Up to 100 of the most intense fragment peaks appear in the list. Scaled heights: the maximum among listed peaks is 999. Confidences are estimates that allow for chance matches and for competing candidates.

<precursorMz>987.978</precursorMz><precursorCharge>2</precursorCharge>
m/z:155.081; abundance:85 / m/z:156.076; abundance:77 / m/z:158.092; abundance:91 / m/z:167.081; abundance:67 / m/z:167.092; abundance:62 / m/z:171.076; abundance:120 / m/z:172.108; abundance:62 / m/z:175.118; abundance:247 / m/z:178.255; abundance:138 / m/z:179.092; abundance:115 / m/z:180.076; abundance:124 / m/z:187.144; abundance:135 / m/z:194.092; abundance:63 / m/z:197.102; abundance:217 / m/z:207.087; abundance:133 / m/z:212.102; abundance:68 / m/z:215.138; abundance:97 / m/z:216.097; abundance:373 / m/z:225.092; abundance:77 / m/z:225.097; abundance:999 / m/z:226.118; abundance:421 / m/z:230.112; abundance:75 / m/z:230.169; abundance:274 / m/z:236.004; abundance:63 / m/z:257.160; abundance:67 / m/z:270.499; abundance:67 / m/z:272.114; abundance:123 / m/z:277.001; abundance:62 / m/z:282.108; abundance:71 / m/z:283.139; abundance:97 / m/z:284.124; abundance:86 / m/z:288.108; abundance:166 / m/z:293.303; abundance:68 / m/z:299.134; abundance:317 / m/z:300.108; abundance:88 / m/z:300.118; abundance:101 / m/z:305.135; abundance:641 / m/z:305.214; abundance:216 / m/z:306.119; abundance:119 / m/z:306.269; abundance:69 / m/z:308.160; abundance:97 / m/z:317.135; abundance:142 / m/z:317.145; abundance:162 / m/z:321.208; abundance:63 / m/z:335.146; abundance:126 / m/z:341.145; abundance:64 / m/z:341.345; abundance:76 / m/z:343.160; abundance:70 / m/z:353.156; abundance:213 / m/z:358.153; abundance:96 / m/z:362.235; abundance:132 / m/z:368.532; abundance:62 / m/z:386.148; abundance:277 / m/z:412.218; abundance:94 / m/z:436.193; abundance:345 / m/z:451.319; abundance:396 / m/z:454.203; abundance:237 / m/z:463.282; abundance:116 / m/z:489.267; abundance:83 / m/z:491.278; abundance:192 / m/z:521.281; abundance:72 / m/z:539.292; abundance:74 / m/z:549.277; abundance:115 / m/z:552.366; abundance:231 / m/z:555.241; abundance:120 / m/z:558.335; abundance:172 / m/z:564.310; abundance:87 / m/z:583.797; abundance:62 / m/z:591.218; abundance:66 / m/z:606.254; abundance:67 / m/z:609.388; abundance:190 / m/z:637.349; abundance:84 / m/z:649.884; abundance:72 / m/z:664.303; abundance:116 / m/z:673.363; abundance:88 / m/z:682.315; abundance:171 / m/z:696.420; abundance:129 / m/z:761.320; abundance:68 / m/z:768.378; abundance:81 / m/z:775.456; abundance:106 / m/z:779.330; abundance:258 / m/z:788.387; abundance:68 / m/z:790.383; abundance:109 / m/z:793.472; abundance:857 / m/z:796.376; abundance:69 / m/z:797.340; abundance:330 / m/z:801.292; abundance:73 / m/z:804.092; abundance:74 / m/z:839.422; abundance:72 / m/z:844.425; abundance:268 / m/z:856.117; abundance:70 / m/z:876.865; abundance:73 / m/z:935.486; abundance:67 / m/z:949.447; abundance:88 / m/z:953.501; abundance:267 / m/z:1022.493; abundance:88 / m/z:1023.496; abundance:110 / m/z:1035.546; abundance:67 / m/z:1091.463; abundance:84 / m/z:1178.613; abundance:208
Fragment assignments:
  451.319 y1 +K(tmtpro)
  552.366 y2 +T
  609.388 y3 +G
  696.420 y4 +S
  793.472 y5 +P
  953.501 y6 +C(cam)
  1178.613 y8 +PQ
  225.097 b2 +HS
  353.156 b3 +Q
  454.203 b4 +T
  682.315 b6 +ID
  797.340 b7 +D
  775.456 y5-H2O
  935.486 y6-H2O
  207.087 b2-H2O
  335.146 b3-H2O
  436.193 b4-H2O
  549.277 b5-H2O
  664.303 b6-H2O
  779.330 b7-H2O
  197.102 a2
  299.134 internal-SQT-H2O
  317.145 internal-SQT
  341.145 internal-DPQ
  343.160 internal-PSGT
  386.148 internal-PQC(cam)
  305.214 tag ion
Suggested sequence: HSQTIDDPQC(cam)PSGTK(tmtpro) [99%]
Modifications: carbamidomethylation on C10 and a TMTpro tag on K15
Elemental formula: C75[13C]7H132N22[15N]2O30S
Bonds covered: 11 of 14
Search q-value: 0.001
Protein: Collagen alpha-1(IV) chain (COL4A1, P02462)
Organism: Homo sapiens
Measured neutral mass: 1973.941 Da
Residues whose order the peaks leave open: H1-S2, I5-D6, P8-Q9

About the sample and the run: Sample organism: Homo sapiens. Conditions of this sample: strain: IMR-90; material: lung fibroblast culture supernatant (secretome); method: TMT multiplexed, Orbitrap Fusion Lumos; extract: tryptic peptides. Enzyme: trypsin.